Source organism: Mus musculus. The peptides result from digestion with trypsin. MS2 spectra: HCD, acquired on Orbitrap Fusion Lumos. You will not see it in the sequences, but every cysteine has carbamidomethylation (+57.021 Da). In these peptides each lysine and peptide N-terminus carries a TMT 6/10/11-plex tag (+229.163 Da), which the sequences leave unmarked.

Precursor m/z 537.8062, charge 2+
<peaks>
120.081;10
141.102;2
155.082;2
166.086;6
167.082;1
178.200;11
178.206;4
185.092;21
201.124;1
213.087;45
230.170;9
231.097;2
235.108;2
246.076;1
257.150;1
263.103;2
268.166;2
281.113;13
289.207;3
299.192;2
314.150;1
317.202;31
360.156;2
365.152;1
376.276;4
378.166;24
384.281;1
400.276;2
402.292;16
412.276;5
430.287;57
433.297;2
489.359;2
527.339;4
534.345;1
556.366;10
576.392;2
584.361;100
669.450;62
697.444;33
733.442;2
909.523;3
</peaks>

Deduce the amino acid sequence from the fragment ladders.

The neutral mass is 1073.598 Da for the 2+ precursor at m/z 537.8062.

y ladder (C-terminus first), start = water + proton (19.018):
y1 166.086: +147.068 = F
y2 281.113: +115.027 = D
y3 378.166: +97.053 = P
MH+ minus the last y ion: 696.44 = a gap (residues unknown)

b ladder, starting at 1.007 for a proton, read from the N-terminus:
b1 317.202: +316.195 = S with the terminal +229.16
b2 430.287: +113.085 = L/I
b3 527.339: +97.052 = P
b4 584.361: +57.022 = G
b5 697.444: +113.083 = L/I
b7 909.523: +212.079 = tentatively D + P, order unknown
From the final b ion to the full peptide (MH+, water subtracted): 147.07 = F

SLPGLPDF matches; calculated mass 1073.596 Da. The mass differences alone cannot distinguish L from I.

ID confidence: almost certain
Interpreted peaks: b4 = 584.361; a5 = 669.450; b2 = 430.287; int(PD) = 213.087; b5 = 697.444; b1 = 317.202; y3 = 378.166; int(PD-CO) = 185.092; a2 = 402.292; y2 = 281.113; imm. F = 120.081; a4 = 556.366; cleaved tag = 230.170; y1 = 166.086; b2-H2O = 412.276; b3 = 527.339; b7 = 909.523; a1 = 289.207; int(LPG) = 268.166; int(PG) = 155.082; y2-H2O = 263.103; y3-H2O = 360.156